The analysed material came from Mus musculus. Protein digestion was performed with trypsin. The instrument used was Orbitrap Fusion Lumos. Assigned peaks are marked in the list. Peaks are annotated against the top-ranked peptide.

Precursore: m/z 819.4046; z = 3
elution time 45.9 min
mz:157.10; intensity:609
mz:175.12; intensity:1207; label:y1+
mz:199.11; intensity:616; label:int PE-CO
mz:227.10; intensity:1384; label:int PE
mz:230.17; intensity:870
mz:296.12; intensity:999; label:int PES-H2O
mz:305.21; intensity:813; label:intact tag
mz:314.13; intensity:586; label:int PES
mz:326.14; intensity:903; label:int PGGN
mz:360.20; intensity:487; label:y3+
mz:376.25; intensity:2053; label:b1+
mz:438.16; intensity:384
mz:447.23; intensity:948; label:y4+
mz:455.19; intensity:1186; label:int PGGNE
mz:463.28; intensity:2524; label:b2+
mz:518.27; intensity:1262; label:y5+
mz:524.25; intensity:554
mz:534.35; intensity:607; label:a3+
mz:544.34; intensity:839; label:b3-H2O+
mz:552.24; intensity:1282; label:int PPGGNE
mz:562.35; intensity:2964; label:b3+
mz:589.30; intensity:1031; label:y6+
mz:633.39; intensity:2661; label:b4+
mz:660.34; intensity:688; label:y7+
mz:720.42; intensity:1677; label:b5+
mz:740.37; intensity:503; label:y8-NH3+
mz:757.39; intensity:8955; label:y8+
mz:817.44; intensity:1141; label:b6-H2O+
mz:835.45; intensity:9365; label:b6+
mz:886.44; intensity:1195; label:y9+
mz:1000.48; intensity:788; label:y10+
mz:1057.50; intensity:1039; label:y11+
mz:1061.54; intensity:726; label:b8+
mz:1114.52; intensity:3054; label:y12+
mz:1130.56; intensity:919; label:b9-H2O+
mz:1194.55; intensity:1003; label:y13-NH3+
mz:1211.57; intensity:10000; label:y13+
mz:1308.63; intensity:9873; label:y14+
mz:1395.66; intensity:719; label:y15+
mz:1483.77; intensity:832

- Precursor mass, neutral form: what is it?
  The neutral mass is 2455.192 Da, from (m/z − 1.00728) × 3.

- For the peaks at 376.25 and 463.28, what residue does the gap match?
  Measured gap 87.03 versus residue mass 87.03: a match to serine (S).

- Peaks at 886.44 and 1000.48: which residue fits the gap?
  Gap 114.04: asparagine (N), residue mass 114.04.

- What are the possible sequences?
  {"[+304.2071]-ASVASDPESPPGGNEPAAASGQR": "99%"}

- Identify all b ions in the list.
  b1, b2, b3, b4, b5, b6 and b8.

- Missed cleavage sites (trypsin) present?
  None were missed.

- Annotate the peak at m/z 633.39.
  m/z 633.39, ion b4+, the first 4 residues (ASVA), charge 1+.